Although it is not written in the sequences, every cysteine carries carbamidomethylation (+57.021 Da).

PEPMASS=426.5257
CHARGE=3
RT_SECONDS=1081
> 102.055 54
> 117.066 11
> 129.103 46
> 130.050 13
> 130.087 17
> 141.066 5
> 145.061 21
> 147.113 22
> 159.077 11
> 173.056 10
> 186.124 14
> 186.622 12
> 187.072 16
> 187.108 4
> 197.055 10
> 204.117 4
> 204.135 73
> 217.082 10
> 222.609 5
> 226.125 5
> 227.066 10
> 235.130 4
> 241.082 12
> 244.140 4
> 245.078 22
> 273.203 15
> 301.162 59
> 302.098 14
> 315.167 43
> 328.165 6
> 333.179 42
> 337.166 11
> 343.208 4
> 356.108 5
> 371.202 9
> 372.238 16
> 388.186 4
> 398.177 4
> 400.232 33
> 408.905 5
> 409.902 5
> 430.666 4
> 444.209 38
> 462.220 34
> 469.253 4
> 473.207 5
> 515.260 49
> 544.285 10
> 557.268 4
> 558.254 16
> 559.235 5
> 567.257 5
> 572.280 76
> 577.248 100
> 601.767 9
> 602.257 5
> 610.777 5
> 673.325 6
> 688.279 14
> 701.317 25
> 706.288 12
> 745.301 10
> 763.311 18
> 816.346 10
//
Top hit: GSRVDGEDEEGK (secure, 99%)
Calculated monoisotopic mass: 1276.5531 Da
Mass error: +1.7 ppm
Organism: Homo sapiens
Measured neutral mass: 1276.555 Da
Identified fragments: 102.06 [Imm-E]; 117.07 [a2]; 129.10 [y1-H2O]; 130.09 [y1-NH3]; 145.06 [b2]; 147.11 [y1]; 159.08 [GE-CO internal]; 173.06 [DG internal]; 186.12 [y2-H2O]; 187.07 [GE internal]; 187.11 [y2-NH3]; 204.14 [y2]; 217.08 [ED-CO internal]; 222.61 [y4-H2O²⁺]; 227.07 [ED-H2O internal]; 244.14 [SR internal]; 245.08 [ED internal]; 301.16 [b3]; 302.10 [DGE internal]; 315.17 [y3-H2O]; 333.18 [y3]; 343.21 [SRV internal]; 371.20 [RVD internal]; 372.24 [a4]; 400.23 [b4]; 430.67 [y8-H2O²⁺]; 444.21 [y4-H2O]; 462.22 [y4]; 473.21 [b9²⁺]; 515.26 [b5]; 544.29 [a6]; 558.25 [y10-H2O²⁺]; 559.24 [y5-H2O]; 567.26 [y10²⁺]; 572.28 [b6]; 577.25 [y5]; 601.77 [y11-H2O²⁺]; 602.26 [y11-NH3²⁺]; 610.78 [y11²⁺]; 673.33 [a7]; 688.28 [y6-H2O]; 701.32 [b7]; 706.29 [y6]; 745.30 [y7-H2O]; 763.31 [y7]; 816.35 [b8]

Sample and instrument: The biological source of the sample is Homo sapiens. Conditions of this sample: material: colorectal tissue, microdissected cells (FFPE); clinical group: cancer. Protease for the digest: trypsin. Fragmentation used: HCD.